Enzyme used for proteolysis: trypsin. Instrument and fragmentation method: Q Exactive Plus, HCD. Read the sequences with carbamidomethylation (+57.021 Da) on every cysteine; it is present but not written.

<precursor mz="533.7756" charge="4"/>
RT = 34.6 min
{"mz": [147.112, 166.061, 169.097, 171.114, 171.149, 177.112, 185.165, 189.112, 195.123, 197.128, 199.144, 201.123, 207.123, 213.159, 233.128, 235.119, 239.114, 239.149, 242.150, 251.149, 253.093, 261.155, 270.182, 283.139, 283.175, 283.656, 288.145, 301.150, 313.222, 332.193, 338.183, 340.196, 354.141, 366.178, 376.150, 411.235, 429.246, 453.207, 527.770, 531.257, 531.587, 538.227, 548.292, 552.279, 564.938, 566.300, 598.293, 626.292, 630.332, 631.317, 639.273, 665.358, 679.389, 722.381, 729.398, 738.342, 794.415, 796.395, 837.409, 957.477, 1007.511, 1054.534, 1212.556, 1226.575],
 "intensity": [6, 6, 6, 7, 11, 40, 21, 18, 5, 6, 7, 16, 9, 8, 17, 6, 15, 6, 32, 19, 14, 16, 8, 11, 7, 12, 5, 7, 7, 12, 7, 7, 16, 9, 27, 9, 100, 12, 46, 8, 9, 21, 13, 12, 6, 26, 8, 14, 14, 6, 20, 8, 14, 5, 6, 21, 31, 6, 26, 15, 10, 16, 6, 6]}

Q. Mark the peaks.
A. 147.112: y1, 242.150: b3, 261.155: y2, 270.182: internal GLV, 283.139: internal PAN, 283.656: y5^2+, 332.193: y3, 338.183: internal VTH, 340.196: y6^2+, 354.141: internal THD, 366.178: internal HDI, 376.150: internal DPY, 411.235: y4-18, 429.246: y4, 453.207: internal VTHD, 527.770: y9^2+, 531.257: y14^3+, 531.587: y14^3+ M+1, 564.938: y15^3+, 566.300: y5, 626.292: internal PYDIH, 679.389: y6, 794.415: y7, 957.477: y8, 1054.534: y9, 1226.575: y11

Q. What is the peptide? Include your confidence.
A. AGLVVTHDIGDPYDIHPANK (99%)

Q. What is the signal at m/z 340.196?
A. Ion y6^2+ is the peak at m/z 340.196: the last 6 residues (IHPANK), charge 2+.